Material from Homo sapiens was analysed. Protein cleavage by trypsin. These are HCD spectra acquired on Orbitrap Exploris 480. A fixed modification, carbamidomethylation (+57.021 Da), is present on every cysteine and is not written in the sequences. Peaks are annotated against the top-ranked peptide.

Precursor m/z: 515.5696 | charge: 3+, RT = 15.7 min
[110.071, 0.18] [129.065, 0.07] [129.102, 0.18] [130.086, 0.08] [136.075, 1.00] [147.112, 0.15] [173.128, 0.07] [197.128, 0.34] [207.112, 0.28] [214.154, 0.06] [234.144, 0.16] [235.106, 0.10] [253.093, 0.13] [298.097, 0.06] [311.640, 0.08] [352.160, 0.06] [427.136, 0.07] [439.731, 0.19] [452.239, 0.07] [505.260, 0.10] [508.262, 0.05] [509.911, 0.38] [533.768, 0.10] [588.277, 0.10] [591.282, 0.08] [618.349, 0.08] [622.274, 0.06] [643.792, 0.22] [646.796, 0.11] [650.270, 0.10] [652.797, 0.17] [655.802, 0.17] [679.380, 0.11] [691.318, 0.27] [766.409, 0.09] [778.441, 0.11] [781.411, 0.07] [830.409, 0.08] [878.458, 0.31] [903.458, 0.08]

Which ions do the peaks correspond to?
y1 = 147.112, y2 = 234.144, y6 = 766.409, y7 = 903.458, y7 2+ = 452.239, y8 2+ = 533.768, y9 2+ = 591.282, y10 2+ = 655.802, y11 2+ = 691.318, b2 = 235.106, y1-H2O = 129.102, y1-NH3 = 130.086, y10-H2O 2+ = 646.796, a2 = 207.112, H immonium = 110.071, Y immonium = 136.075

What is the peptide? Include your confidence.
YAEDYHQQYLSK (confidence 99%)

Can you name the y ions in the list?
y1, y2, y6, y7, y8, y9, y10 and y11.

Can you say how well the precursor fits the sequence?
Using the theoretical m/z of 515.5721, one obtains an error of -4.8 ppm.

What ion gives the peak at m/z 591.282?
You are looking at y9 2+ at m/z 591.282, which corresponds to the last 9 residues (DYHQQYLSK), charge 2+.